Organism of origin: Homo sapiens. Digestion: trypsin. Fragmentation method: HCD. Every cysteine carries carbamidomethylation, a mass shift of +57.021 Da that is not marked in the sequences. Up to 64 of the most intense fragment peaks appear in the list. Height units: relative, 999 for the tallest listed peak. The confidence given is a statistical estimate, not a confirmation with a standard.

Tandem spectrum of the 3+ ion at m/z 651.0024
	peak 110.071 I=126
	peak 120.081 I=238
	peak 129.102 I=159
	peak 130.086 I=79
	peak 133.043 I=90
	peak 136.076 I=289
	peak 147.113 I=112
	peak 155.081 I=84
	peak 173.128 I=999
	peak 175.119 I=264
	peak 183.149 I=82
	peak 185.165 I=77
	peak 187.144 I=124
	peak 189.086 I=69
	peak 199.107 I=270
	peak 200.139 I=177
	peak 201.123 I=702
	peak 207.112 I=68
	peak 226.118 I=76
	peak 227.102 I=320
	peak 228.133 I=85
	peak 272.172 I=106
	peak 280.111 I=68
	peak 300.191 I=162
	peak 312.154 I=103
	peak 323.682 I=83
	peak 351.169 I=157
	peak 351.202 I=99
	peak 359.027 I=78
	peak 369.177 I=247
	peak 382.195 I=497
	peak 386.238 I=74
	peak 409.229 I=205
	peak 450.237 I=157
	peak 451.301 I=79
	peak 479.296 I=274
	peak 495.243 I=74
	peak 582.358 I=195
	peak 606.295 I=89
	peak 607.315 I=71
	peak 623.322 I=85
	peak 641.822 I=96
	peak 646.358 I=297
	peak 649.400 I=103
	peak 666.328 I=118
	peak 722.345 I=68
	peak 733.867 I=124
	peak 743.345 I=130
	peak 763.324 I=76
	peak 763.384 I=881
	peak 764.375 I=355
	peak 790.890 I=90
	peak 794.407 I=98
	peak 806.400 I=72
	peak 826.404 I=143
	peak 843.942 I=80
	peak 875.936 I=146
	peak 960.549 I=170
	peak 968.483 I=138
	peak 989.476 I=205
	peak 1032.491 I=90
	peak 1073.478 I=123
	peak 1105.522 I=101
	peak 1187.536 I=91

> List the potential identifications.
SLVANPSHLEAADPVVM(+15.99)GK
Assignment confidence: confident, 99%
Lower-ranked matches: none

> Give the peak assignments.
y1 at 147.113; y3 at 351.169; y4 at 450.237; y6 at 646.358; y6²⁺ at 323.682; y10 at 1032.491; y12²⁺ at 641.822; y14²⁺ at 733.867; y15²⁺ at 790.890; y16²⁺ at 826.404; y17²⁺ at 875.936; b2 at 201.123; b3 at 300.191; y1-H2O at 129.102; y1-NH3 at 130.086; y4-CH4SO at 386.238; y6-CH4SO at 582.358; y16-CH4SO²⁺ at 794.407; y17-CH4SO²⁺ at 843.942; a2 at 173.128; int. DPV at 312.154; imm(H) at 110.071

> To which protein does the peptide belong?
2-oxoglutarate dehydrogenase complex component E1 (OGDH, Q02218), residues 369 to 387.

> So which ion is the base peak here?
The ion observed at m/z 173.128 is a2. It represents the first 2 residues (SL), charge 1+, minus CO.

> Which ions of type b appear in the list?
b2 and b3.